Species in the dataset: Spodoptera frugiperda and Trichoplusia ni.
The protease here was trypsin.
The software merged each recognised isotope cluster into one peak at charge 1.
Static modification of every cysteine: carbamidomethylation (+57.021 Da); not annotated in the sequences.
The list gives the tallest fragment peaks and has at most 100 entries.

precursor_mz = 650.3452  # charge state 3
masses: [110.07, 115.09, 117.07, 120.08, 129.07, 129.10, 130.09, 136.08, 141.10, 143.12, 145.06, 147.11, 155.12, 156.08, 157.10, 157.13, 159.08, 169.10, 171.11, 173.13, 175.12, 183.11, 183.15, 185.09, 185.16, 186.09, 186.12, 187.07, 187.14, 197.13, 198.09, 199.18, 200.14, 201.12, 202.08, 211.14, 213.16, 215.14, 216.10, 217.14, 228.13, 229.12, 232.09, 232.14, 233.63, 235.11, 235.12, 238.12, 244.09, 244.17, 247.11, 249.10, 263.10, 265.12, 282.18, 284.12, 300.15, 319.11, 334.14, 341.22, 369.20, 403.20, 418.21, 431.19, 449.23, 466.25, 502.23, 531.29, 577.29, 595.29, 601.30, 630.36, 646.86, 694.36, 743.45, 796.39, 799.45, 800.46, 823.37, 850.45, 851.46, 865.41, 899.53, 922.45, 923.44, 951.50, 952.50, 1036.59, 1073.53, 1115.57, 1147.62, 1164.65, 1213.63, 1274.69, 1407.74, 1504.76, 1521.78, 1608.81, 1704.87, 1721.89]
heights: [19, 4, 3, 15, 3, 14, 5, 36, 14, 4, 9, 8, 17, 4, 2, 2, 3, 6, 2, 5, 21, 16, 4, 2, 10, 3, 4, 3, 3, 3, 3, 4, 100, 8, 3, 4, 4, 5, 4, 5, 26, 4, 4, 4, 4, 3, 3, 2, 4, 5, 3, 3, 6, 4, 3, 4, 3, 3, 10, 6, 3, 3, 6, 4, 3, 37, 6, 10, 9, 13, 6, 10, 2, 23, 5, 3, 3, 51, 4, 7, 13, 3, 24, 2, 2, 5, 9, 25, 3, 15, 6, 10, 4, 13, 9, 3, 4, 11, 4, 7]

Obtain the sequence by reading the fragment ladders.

The precursor appears at m/z 650.3452 with charge 3+; its neutral mass is 1948.014 Da.

y ions, from the C-terminus, starting at water plus a proton (19.018):
y1 175.12: +156.10 = R
y3 418.21: +243.09 = a gap, perhaps D + Q, or E + N, or G + W
y4 531.29: +113.08 = L/I
y5 630.36: +99.07 = V
y6 743.45: +113.09 = L/I
y7 800.46: +57.01 = G
y8 899.53: +99.07 = V
y9 1036.59: +137.06 = H
y10 1164.65: +128.06 = Q
y12 1407.74: +243.09 = a gap, perhaps D + Q, or E + N, or G + W
y13 1521.78: +114.04 = N
y14 1608.81: +87.03 = S
y15 1721.89: +113.08 = L/I
Mass difference, last y ion to MH+: 227.13 = a gap, perhaps A + R, or L/I + N, or Q + V

From the N-terminus, the b series, with one proton (1.007) as its origin:
b2 228.13: +227.12 = a gap, perhaps A + R, or L/I + N, or Q + V
b3 341.22: +113.09 = L/I

Partial sequence: <227.12>LSN<243.09>QHVGLVL<243.09>R. I and L are not distinguished.

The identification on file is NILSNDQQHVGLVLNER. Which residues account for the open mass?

- NI: calculated 227.127, observed 227.12
- DQ: calculated 243.086, observed 243.09
- NE: calculated 243.086, observed 243.09
Peptide mass: 1948.013 Da (calculated).

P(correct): 99%
Ion assignments:
- imm. H, 110.07
- int VG-CO, 129.10
- int GL-CO, 143.12
- int VG, 157.10
- int GL, 171.11
- int LS-CO, 173.13
- y1, 175.12
- int LS-H2O, 183.11
- int LV-CO, 185.16
- a2, 200.14
- int LS, 201.12
- int SN, 202.08
- int LV, 213.16
- int DQ-CO, 216.10
- b2, 228.13
- int DQ, 244.09
- b3, 341.22
- y3, 418.21
- y4, 531.29
- y5, 630.36
- y11++, 646.86
- y6, 743.45
- y14-NH3++, 796.39
- y7, 800.46
- y8, 899.53
- y9, 1036.59
- y10-NH3, 1147.62
- y10, 1164.65
- y11-H2O, 1274.69
- y12, 1407.74
- y13-NH3, 1504.76
- y13, 1521.78
- y14, 1608.81
- y15-NH3, 1704.87
- y15, 1721.89